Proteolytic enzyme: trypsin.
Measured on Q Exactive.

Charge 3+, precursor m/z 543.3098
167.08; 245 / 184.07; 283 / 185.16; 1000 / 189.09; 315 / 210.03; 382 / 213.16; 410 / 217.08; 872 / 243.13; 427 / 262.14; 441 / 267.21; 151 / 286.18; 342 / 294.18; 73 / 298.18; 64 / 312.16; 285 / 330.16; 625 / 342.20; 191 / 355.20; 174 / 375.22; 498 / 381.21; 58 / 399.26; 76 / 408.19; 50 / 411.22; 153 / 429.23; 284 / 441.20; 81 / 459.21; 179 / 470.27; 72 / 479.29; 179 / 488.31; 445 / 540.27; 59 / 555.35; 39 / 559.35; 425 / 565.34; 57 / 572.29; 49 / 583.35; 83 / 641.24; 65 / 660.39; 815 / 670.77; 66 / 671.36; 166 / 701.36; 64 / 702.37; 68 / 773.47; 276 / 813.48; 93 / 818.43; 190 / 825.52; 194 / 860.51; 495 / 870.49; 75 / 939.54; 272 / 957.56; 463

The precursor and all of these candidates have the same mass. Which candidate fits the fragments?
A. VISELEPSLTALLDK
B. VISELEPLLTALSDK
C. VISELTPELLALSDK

A.

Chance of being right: 99%
What each peak is:
262.14	y2
375.22	y3
488.31	y4
559.35	y5
660.39	y6
773.47	y7
860.51	y8
957.56	y9
479.29	y9++
213.16	b2
429.23	b4
671.36	b6
939.54	y9-H2O
411.22	b4-H2O
185.16	a2
189.09	int SE-CO
217.08	int SE
243.13	int EL
286.18	int LTA
298.18	int PSL
312.16	int ISE-H2O
330.16	int ISE
342.20	int LLD
399.26	int LTAL
459.21	int SELE
583.35	int PSLTAL